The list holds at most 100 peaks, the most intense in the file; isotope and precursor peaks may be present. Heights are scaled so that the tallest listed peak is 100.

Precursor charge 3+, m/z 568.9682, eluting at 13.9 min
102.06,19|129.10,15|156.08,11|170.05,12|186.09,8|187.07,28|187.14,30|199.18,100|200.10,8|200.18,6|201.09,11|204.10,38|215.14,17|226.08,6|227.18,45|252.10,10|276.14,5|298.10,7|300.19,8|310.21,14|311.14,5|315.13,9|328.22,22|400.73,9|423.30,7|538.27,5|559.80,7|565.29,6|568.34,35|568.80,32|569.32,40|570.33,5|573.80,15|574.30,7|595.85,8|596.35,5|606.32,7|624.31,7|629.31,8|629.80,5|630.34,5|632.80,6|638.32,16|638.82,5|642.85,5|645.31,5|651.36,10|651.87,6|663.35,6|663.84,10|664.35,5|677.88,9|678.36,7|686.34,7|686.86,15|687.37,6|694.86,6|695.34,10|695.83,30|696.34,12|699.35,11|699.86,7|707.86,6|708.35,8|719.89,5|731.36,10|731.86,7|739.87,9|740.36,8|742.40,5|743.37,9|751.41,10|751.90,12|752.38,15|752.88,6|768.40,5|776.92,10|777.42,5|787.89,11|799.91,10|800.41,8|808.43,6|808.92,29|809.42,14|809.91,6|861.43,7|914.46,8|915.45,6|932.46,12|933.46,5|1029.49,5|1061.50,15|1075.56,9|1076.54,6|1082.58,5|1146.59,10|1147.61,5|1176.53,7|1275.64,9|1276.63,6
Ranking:
* ILTIM(+15.99)KEKEAQAENA, 0.99
Mods: oxidation on M5; Chemical formula: C72H125N19O26S; Theoretical neutral mass: 1703.8764 Da; Precursor mass error: +3.7 ppm; Intensity explained: 38%; Cleavages seen: 6 of 14; Protein: Large ribosomal subunit protein uL29 (rpl29, Q6LXE6); Neutral mass: 1703.883 Da; Order taken from the database: M5-Q11, A12-E13
Peaks accounted for: 102.06 E immonium, 186.09 y(2)-H2O, 187.07 y(2)-NH3, 199.18 a(2), 200.18 a(2) iso1, 204.10 y(2), 227.18 b(2), 310.21 b(3)-H2O, 315.13 y(3)-H2O, 328.22 b(3), 423.30 b(4)-H2O, 632.80 y(11)^2, 642.85 b(11)-NH3^2, 651.36 b(11)^2, 651.87 b(11)^2 iso1, 677.88 b(12)-H2O^2, 678.36 b(12)-NH3^2, 707.86 y(13)-CH4SO^2, 731.36 y(13)-NH3^2, 731.86 y(13)-NH3^2 iso1, 739.87 y(13)^2, 740.36 y(13)^2 iso1, 742.40 b(13)-H2O^2, 751.41 b(13)^2, 751.90 b(13)^2 iso1, 787.89 y(14)-NH3^2, 799.91 b(14)-NH3^2, 800.41 b(14)-NH3^2 iso1, 808.43 b(14)^2

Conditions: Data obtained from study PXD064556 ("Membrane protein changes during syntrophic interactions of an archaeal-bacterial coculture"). The study's record names Nitratidesulfovibrio vulgaris str. Hildenborough and Methanococcus maripaludis S2. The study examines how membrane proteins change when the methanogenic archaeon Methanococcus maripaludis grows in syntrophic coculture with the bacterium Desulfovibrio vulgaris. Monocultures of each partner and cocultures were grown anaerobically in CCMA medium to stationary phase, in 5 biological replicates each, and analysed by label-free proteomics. Sample conditions: treatment: monoculture; material: whole cells; medium: CCMA medium, anaerobic, 37 °C; time: stationary phase. Protein digestion was performed with trypsin. Peptides were fragmented with HCD and the spectra were recorded on Orbitrap Exploris 480.